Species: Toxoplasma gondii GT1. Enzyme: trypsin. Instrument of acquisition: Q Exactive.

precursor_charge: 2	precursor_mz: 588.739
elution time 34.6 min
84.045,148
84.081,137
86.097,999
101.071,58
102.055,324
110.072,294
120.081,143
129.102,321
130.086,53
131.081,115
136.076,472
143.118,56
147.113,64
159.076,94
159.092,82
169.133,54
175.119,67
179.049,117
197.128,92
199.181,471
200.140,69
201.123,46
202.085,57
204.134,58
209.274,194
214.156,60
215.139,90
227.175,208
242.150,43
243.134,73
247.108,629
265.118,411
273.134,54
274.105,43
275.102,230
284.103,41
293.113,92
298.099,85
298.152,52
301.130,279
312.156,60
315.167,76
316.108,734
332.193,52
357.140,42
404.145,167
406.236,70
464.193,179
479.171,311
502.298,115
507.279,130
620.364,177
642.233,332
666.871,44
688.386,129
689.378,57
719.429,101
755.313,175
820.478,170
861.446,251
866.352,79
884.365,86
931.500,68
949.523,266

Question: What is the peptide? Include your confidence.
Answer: EYELYYHC[Carbamidomethyl] [0.99]

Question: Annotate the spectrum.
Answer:
| m/z | ion |
|---|---|
| 179.049 | y1 |
| 316.108 | y2 |
| 479.171 | y3 |
| 642.233 | y4 |
| 755.313 | y5 |
| 884.365 | y6 |
| 293.113 | b2 |
| 298.099 | y2-H2O |
| 866.352 | y6-H2O |
| 275.102 | b2-H2O |
| 404.145 | b3-H2O |
| 102.055 | a1 |
| 265.118 | a2 |
| 215.139 | internal-EL-CO |
| 243.134 | internal-EL |
| 273.134 | internal-YH-CO |
| 301.130 | internal-YH |
| 464.193 | internal-YYH |
| 84.045 | immonium E-H2O |
| 86.097 | immonium L/I |
| 110.072 | immonium H |
| 136.076 | immonium Y |

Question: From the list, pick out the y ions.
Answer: y1, y2, y3, y4, y5 and y6.

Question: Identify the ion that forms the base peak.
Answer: m/z 86.097 is due to immonium L/I, that is, the immonium ion of leucine or isoleucine.

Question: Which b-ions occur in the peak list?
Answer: b2.

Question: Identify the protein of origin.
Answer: Lengsin (TGGT1_273490, S7WJT1), residues 472 to 479.